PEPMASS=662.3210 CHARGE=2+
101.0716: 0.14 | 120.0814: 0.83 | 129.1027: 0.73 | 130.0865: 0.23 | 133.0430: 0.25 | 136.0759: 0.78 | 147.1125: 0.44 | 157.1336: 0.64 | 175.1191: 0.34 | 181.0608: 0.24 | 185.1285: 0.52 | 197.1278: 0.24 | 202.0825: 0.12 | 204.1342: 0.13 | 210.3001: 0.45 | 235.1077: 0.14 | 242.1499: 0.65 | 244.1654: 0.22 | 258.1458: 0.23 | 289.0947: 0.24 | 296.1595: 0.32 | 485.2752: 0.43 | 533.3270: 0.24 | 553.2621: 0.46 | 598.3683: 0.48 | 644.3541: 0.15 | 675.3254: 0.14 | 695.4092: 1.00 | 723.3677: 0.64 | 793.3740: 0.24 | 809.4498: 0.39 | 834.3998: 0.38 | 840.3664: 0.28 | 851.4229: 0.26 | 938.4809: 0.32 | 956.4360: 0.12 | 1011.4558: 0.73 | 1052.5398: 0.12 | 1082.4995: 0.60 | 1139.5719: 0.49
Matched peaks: {"a2": 101.0716, "y1-H2O": 129.1027, "y1-NH3": 130.0865, "immonium C(cam)": 133.0430, "immonium Y": 136.0759, "y1": 147.1125, "b3": 242.1499, "y2-H2O": 258.1458, "y4": 553.2621, "y6": 723.3677, "y7-NH3": 834.3998, "y7": 851.4229, "y8": 1011.4558, "y9": 1082.4995}
First choice: GALAC(+57.02)QGINYEK
Confidence: 99%
Not ruled out: n/a
Monoisotopic mass: 1322.6289 Da
Error: -1.1 ppm
Explained intensity: 43%
Bond coverage: 6 of 11
Precursor neutral mass: 1322.627 Da
Order not shown by the fragments: G1-L3, G7-I8, N9-E11

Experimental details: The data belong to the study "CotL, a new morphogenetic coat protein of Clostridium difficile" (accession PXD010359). Material from Clostridioides difficile 630 was analysed. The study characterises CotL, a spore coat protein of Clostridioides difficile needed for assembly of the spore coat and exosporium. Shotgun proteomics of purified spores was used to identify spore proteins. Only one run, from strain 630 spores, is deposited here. The sample: strain: 630; material: spores; extract: total spore proteins, urea 8 M. Cleaved with trypsin. The instrument was Q Exactive HF, and the fragmentation method was HCD.